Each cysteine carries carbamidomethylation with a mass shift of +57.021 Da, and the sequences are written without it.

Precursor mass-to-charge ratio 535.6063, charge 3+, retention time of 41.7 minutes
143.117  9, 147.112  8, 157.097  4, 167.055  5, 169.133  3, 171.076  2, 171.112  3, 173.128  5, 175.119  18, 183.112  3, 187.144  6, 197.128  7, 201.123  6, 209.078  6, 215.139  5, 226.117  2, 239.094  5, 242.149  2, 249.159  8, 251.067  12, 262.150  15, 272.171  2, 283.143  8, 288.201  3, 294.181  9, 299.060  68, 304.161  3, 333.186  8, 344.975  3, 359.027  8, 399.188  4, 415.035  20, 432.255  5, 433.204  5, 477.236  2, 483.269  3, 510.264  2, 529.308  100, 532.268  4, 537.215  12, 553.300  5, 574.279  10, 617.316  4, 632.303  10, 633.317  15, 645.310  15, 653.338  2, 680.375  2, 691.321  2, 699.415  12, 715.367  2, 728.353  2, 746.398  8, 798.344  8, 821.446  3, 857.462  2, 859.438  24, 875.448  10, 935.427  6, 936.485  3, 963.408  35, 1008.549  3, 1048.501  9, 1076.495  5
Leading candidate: RGSLCATCGLPVTGR
Confidence: confident, 99%
Modified residues: only the fixed ones
Formula: C64H113N23O21S2
Precursor mass error: +3.0 ppm
Backbone bonds with an ion: 9 of 14
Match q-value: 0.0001
Residues the ladder does not order: R1-C5, T13-G14
Peak identities: 529.308 = y5; 963.408 = b9; 859.438 = y8; 175.119 = y1; 645.310 = b6; 699.415 = y7; 574.279 = b5; 1048.501 = a10; 333.186 = y3; 1076.495 = b10; 432.255 = y4; 617.316 = a6; 728.353 = b7-H2O

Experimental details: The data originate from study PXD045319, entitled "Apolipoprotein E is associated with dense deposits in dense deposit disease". The sample derives from Homo sapiens. Sample details: material: laser-microdissected glomeruli (FFPE kidney biopsy); clinical group: dense deposit disease. Proteins were digested with trypsin.